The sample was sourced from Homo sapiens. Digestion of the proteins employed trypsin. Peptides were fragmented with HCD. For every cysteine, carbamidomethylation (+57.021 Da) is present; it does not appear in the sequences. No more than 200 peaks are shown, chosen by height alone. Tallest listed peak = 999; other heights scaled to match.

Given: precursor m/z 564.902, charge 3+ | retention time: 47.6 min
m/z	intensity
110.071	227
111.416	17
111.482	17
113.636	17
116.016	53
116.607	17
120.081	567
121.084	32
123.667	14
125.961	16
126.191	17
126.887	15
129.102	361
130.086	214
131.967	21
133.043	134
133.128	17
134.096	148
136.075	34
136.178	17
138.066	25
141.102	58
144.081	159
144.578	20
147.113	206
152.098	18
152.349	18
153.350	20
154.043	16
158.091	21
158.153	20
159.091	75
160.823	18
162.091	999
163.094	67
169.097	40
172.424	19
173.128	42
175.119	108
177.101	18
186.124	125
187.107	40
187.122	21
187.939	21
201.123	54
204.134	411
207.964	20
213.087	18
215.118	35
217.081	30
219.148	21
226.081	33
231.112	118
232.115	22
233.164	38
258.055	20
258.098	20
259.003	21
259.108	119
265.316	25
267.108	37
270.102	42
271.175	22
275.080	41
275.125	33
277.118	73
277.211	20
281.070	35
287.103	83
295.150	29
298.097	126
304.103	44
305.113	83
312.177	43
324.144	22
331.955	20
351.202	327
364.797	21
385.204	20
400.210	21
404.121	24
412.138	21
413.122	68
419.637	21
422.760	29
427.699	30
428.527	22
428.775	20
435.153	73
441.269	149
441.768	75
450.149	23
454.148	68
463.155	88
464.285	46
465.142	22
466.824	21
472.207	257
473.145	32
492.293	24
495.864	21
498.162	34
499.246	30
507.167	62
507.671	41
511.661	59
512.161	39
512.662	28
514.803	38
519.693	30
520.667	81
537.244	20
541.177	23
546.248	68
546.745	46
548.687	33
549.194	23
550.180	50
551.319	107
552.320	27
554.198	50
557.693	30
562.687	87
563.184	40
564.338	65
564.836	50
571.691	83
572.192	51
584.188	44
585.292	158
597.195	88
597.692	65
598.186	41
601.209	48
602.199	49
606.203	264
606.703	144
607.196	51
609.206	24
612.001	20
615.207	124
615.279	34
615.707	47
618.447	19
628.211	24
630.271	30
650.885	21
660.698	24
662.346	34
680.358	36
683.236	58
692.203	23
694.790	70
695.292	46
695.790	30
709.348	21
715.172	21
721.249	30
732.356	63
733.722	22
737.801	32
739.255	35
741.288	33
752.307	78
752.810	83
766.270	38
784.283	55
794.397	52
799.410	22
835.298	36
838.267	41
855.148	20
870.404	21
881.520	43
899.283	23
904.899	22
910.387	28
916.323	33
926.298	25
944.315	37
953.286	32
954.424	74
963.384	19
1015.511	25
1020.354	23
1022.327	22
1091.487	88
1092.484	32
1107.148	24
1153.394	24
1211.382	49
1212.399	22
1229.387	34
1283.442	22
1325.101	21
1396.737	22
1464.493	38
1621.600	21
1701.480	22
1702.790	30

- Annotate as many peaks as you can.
  147.113 = y1, 204.134 = y2, 351.202 = y3, 464.285 = y4, 551.319 = y5, 680.358 = y6, 794.397 = y7, 954.424 = y8, 1091.487 = y9, 546.248 = y9^2+, 694.790 = y11^2+, 752.307 = y12^2+, 305.113 = b2, 465.142 = b3, 602.199 = b4, 739.255 = b5, 899.283 = b6, 450.149 = b6^2+, 507.167 = b7^2+, 571.691 = b8^2+, 1229.387 = b9, 615.207 = b9^2+, 129.102 = y1-H2O, 130.086 = y1-NH3, 186.124 = y2-H2O, 187.107 = y2-NH3, 662.346 = y6-H2O, 537.244 = y9-H2O^2+, 287.103 = b2-H2O, 584.188 = b4-H2O, 721.249 = b5-H2O, 498.162 = b7-H2O^2+, 562.687 = b8-H2O^2+, 1211.382 = b9-H2O, 606.203 = b9-H2O^2+, 162.091 = a1, 277.118 = a2, 173.128 = SL-CO internal, 201.123 = SL internal, 217.081 = ES internal, 270.102 = CH-CO internal, 275.080 = CN internal, 275.125 = HH internal, 298.097 = CH internal, 404.121 = CNE internal, 412.138 = HCN internal, 413.122 = DCH internal, 435.153 = CHH internal, 541.177 = HCNE internal, 549.194 = HHCN internal, 550.180 = DCHH internal, 110.071 = imm. H, 120.081 = imm. F, 133.043 = imm. C(cam), 121.084 = imm. F iso1, 163.094 = a1 iso1, 507.671 = b7^2+ iso1, 546.745 = y9^2+ iso1, 552.320 = y5 iso1, 563.184 = b8-H2O^2+ iso1, 572.192 = b8^2+ iso1, 606.703 = b9-H2O^2+ iso1, 615.707 = b9^2+ iso1, 695.292 = y11^2+ iso1, 695.790 = y11^2+ iso2, 752.810 = y12^2+ iso1, 1092.484 = y9 iso1

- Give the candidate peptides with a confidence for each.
  (ac)-FDCHHCNESLFGK
Confidence: very strong

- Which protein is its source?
  Four and a half LIM domains protein 2 (FHL2, Q14192), residues 5 to 17.

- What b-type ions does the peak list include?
  b2, b3, b4, b5, b6, b7, b8 and b9.

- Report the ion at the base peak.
  m/z 162.091 is due to a1, that is, the first residue (F), charge 1+, minus CO.

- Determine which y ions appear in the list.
  y1, y2, y3, y4, y5, y6, y7, y8, y9, y11 and y12.